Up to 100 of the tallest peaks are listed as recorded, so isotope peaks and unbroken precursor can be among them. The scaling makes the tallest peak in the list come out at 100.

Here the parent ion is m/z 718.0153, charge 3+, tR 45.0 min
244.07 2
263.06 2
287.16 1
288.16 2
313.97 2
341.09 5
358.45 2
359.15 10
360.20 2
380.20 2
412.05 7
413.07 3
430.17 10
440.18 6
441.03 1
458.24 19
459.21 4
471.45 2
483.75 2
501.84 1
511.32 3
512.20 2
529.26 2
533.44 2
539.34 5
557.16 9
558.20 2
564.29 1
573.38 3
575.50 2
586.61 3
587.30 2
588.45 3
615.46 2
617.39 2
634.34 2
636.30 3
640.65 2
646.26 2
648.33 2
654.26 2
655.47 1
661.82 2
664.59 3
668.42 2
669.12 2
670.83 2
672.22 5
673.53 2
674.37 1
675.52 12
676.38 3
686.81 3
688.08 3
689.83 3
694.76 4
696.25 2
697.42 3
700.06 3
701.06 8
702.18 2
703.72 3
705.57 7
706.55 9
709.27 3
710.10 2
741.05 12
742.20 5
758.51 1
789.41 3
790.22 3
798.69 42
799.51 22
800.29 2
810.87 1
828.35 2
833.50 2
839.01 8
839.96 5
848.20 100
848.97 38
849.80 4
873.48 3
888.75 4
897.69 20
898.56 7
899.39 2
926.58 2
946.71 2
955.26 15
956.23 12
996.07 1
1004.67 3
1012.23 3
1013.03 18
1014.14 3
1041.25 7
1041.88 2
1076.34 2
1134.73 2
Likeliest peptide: AGDDVVDAEFEEVKDSKGNK [99%]
Modified residues: none
Monoisotopic mass: 2150.9968 Da
Intensity explained: 51%
Backbone bonds with an ion: 10 of 19
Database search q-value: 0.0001
Observed mass: 2151.024 Da
Residues whose order the peaks leave open: E9-E11, E12-K14, D15-K20
Interpreted peaks: 648.33 is y6; 1004.67 is y9; 705.57 is y12^2+; 741.05 is y13^2+; 798.69 is y14^2+; 848.20 is y15^2+; 897.69 is y16^2+; 955.26 is y17^2+; 675.52 is y18^3+; 1041.25 is y19^2+; 359.15 is b4; 458.24 is b5; 557.16 is b6; 672.22 is b7; 341.09 is b4-H2O; 440.18 is b5-H2O; 539.34 is b6-H2O; 430.17 is a5; 360.20 is b4 13C; 441.03 is b5-H2O 13C; 459.21 is b5 13C; 558.20 is b6 13C

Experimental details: Experimental condition: organism: Azotobacter chroococcum; strain: NCIMB 8003; material: cells. Digestion: trypsin. Note that the data were acquired on Orbitrap Fusion with CID fragmentation. The fragment scans are low resolution (about ±0.5 m/z).